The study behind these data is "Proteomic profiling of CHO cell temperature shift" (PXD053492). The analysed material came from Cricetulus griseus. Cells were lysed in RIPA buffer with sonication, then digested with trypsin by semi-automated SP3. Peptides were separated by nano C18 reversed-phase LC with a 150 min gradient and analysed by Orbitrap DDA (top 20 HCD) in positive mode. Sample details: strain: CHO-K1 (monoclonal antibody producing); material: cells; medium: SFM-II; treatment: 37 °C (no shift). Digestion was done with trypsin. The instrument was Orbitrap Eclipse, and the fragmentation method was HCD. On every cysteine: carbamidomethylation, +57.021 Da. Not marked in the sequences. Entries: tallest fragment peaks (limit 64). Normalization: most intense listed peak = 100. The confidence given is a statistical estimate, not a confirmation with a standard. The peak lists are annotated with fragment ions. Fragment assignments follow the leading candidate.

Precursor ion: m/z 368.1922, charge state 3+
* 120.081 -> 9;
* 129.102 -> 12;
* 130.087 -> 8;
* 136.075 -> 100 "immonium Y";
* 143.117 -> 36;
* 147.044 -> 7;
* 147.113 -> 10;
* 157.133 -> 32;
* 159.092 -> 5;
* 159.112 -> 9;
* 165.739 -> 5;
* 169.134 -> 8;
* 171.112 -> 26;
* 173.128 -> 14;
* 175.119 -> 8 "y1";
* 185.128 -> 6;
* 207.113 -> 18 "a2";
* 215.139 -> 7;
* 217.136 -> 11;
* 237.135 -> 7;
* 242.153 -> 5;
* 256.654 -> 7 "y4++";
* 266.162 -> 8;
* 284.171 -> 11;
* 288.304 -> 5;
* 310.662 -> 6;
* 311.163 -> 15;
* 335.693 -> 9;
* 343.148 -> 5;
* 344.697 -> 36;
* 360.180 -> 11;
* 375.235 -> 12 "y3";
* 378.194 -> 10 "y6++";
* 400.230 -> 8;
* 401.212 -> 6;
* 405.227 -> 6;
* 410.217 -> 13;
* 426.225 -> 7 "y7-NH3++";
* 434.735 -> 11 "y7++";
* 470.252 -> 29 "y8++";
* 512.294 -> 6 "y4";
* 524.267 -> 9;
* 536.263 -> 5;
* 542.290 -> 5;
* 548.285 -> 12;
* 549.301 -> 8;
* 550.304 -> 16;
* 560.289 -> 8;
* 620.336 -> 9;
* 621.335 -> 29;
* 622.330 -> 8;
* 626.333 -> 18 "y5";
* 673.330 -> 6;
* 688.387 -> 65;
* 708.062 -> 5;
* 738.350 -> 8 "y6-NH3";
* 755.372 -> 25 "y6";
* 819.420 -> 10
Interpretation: YAIENHSLR
Probability correct: 0.99
Mods: none
Chemical formula: C48H75N15O15
Mass error: -1.8 ppm
Explained intensity: 32%
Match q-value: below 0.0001
Stretches of unproven order: S7-L8